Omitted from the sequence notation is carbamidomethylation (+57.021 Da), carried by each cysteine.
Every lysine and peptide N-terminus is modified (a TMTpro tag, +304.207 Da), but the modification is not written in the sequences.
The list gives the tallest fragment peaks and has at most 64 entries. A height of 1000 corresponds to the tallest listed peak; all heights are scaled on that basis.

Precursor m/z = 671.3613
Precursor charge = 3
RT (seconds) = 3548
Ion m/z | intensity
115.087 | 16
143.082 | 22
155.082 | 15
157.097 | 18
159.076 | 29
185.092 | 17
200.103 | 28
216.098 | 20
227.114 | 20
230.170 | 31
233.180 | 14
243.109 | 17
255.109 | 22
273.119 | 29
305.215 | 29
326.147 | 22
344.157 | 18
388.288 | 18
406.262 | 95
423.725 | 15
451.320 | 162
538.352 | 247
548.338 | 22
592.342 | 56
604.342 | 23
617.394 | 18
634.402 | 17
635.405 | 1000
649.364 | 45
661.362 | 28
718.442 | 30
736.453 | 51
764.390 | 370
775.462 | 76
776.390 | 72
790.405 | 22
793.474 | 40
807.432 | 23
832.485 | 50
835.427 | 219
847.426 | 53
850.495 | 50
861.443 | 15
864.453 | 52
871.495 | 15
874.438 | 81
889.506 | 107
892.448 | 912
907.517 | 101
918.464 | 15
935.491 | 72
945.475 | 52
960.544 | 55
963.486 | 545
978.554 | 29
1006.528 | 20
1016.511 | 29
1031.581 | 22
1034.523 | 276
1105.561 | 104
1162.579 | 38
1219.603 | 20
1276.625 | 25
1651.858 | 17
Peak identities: 451.320 y(1) +K, 538.352 y(2) +S, 635.405 y(3) +P, 736.453 y(4) +T, 793.474 y(5) +G, 850.495 y(6) +G, 907.517 y(7) +G, 978.554 y(8) +A, 406.262 b(1) +T, 592.342 b(2) +W, 649.364 b(3) +G, 764.390 b(4) +D, 835.427 b(5) +A, 892.448 b(6) +G, 963.486 b(7) +A, 1034.523 b(8) +A, 1105.561 b(9) +A, 1162.579 b(10) +G, 1219.603 b(11) +G, 1276.625 b(12) +G, 617.394 y(3)-H2O, 718.442 y(4)-H2O, 775.462 y(5)-H2O, 832.485 y(6)-H2O, 889.506 y(7)-H2O, 960.544 y(8)-H2O, 1031.581 y(9)-H2O, 874.438 b(6)-H2O, 945.475 b(7)-H2O, 1016.511 b(8)-H2O, 807.432 a(5), 864.453 a(6), 935.491 a(7), 1006.528 a(8), 115.087 int. AA-CO, 143.082 int. AA, 157.097 int. PS-CO, 159.076 int. GT, 185.092 int. PS, 200.103 int. AGA, 216.098 int. GGT, 243.109 int. AGGG, 273.119 int. GGGT, 305.215 cleaved tag
Best match: TWGDAGAAAGGGTPSK
Chance of being right: 0.99
Mods: only the fixed ones
Calculated mass: 2011.0620 Da
Share of listed intensity explained: 92%
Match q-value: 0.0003
Source protein: cAMP-dependent protein kinase type II-beta regulatory subunit (Prkar2b, P12369)
Position in protein: 57-72
Residues the ladder does not order: none

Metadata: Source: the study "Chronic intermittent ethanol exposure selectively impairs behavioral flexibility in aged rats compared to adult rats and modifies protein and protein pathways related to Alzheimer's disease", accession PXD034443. Source species: Rattus norvegicus. Sample details: material: hippocampus; time: young adult (8 weeks old at start); tmt mix: ethanol gavage and water gavage rats; fraction: 4. Digestion was done with trypsin. Acquisition instrument: Q Exactive HF.